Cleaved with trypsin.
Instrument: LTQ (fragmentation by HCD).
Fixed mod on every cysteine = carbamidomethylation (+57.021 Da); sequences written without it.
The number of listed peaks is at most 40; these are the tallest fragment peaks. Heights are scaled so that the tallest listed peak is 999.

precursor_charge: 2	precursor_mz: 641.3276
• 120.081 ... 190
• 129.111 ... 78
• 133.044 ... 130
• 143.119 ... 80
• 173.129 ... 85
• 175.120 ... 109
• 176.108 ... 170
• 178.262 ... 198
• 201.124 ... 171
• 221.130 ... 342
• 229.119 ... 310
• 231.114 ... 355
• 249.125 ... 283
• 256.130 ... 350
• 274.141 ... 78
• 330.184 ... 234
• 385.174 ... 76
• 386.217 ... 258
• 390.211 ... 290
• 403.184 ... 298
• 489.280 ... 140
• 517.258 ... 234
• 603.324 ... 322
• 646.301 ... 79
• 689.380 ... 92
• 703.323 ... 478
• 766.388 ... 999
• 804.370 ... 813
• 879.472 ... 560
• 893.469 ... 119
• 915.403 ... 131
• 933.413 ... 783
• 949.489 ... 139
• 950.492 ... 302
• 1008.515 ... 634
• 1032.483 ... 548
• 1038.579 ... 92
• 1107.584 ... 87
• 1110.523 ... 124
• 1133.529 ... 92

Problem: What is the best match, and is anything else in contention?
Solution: SSVEIYNVGTGR
Reliability: 99%

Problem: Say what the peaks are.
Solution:
- y1, 175.120
- int. VE-CO, 201.124
- int. VE, 229.119
- b3-H2O, 256.130
- b3, 274.141
- b4-H2O, 385.174
- y4, 390.211
- b4, 403.184
- y5, 489.280
- y6, 603.324
- y7, 766.388
- y8, 879.472
- y9, 1008.515
- y10, 1107.584
Another precursor seems to contribute: FTVETGEMPNR, 2+, precursor 640.80. Ions: b2 249.125, y3 386.217, y4 517.258, y5 646.301, y6 703.323, y7 804.370, y8 933.413, y9 1032.483, y10 1133.529